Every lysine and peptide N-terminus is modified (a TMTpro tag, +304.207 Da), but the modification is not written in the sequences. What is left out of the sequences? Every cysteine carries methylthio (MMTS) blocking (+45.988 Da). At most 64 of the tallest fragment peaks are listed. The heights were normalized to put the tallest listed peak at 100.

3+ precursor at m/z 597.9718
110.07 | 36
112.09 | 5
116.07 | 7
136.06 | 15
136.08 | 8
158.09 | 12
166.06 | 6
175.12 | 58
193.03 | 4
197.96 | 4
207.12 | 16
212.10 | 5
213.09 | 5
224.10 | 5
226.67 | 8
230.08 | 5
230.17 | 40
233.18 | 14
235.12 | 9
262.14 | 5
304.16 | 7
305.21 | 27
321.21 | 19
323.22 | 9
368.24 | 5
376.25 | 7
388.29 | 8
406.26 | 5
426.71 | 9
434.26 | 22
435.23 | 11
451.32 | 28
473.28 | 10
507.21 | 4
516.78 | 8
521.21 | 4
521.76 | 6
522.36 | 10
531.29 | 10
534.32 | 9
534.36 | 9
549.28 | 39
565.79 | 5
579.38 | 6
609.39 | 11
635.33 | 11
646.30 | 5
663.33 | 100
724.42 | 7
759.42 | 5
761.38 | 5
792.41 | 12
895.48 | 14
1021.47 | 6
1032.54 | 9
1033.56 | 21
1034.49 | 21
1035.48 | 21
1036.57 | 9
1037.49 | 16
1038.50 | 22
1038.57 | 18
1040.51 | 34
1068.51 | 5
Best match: EDNPHGNDSAK
Certainty: 0.99
Elemental formula: C62[13C]14H120N18[15N]4O27
Calculated monoisotopic mass: 1790.9044 Da
Precursor mass error: -6.1 ppm
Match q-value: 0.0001
Source protein: X-ray repair cross-complementing protein 6 (XRCC6, P12956)
Protein positions: 172-182
Measured neutral mass: 1790.894 Da
Peptide ends: one end was not made by the enzyme
Labelled peaks:
m/z 451.32: y1
m/z 522.36: y2
m/z 609.39: y3
m/z 724.42: y4
m/z 895.48: y6
m/z 1032.54: y7
m/z 516.78: y7++
m/z 434.26: b1
m/z 549.28: b2
m/z 663.33: b3
m/z 1068.51: b7
m/z 646.30: b3-NH3
m/z 406.26: a1
m/z 635.33: a3
m/z 1040.51: a7
m/z 521.21: internal-PHGND
m/z 110.07: immonium H
m/z 305.21: cleaved tag

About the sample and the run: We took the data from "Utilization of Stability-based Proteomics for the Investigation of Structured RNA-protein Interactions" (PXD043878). Origin (species): Homo sapiens. Sample details: strain: LNCaP; material: nuclear lysate. For digestion, trypsin was used. Instrument = Orbitrap Exploris 480; fragmentation = HCD.